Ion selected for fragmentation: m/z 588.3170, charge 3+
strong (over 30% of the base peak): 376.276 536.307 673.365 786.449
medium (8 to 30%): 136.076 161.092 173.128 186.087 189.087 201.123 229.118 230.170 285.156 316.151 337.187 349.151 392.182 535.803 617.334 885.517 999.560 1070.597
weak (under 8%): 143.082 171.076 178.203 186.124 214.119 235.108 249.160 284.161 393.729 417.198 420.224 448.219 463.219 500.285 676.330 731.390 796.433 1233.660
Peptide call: TSLDLYANVIHC[Carbamidomethyl]K[TMT6plex]
Reliability: 0.99
Other contenders: none
Mods: carbamidomethylation on C12 and a TMT 6/10/11-plex tag on K13
Precursor mass error: +0.3 ppm
Intensity explained: 94%
Cleavages seen: 11 of 12
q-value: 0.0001
Measured neutral mass: 1761.929 Da
Order taken from the database: T1-S2
Ions assigned:
Imm-Y 136.076
a2 161.092
b2-H2O 171.076
internal SL-CO 173.128
internal AN 186.087
internal NV-CO 186.124
b2 189.087
internal SL 201.123
internal NV 214.119
internal LD 229.118
cleaved tag 230.170
internal YA 235.108
b3-H2O 284.161
internal ANV 285.156
internal SLD 316.151
y3(2+) 337.187
internal YAN 349.151
y1 376.276
internal DLY 392.182
y4(2+) 393.729
b4 417.198
internal YANV 448.219
internal DLYA 463.219
y6(2+) 500.285
y7(2+) 535.803
y2 536.307
y8(2+) 617.334
y3 673.365
y10(2+) 731.390
y4 786.449
y5 885.517
y6 999.560
y7 1070.597
y8 1233.660

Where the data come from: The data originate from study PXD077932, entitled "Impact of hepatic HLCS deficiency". Organism: Mus musculus. Cleaved with trypsin. Fragmentation: HCD; instrument: Orbitrap Fusion Lumos.